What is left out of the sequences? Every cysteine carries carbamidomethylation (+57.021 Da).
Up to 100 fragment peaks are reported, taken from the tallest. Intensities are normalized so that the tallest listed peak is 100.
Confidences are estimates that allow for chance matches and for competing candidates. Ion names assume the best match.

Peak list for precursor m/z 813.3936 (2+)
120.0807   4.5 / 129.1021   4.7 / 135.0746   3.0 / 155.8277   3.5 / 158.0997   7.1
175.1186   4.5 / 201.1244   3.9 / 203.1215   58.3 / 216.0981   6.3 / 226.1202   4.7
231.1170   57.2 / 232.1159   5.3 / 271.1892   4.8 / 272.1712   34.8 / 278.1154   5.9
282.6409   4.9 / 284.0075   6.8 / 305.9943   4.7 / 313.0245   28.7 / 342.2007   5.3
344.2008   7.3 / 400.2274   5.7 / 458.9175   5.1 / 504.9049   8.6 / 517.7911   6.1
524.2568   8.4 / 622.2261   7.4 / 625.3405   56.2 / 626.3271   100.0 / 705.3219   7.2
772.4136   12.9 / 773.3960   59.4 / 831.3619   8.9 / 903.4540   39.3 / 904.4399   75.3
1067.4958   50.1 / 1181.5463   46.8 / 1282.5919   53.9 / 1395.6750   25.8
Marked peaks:
y1	175.1186
y2	272.1712
y3	400.2274
y5	626.3271
y6	773.3960
y7	904.4399
y8	1067.4958
y9	1181.5463
y10	1282.5919
y11	1395.6750
b2	231.1170
b3	344.2008
b6-NH3	705.3219
a2	203.1215
internal TN	216.0981
internal QP	226.1202
internal NY	278.1154
imm. F	120.0807
Match: MVLTNYMFPQ[+0.9840]QPR
Reliability: 75%
Other contenders: MVLTNYMFPQQ[+0.9840]PR (20%)
Protein match: Erbin (ERBIN, Q96RT1) | Protein positions: 420-432 | Protein's organism: Homo sapiens | Precursor neutral mass: 1624.773 Da

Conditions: The biological material was derived from Homo sapiens. The enzyme used for digestion was trypsin. Fragmentation used: HCD.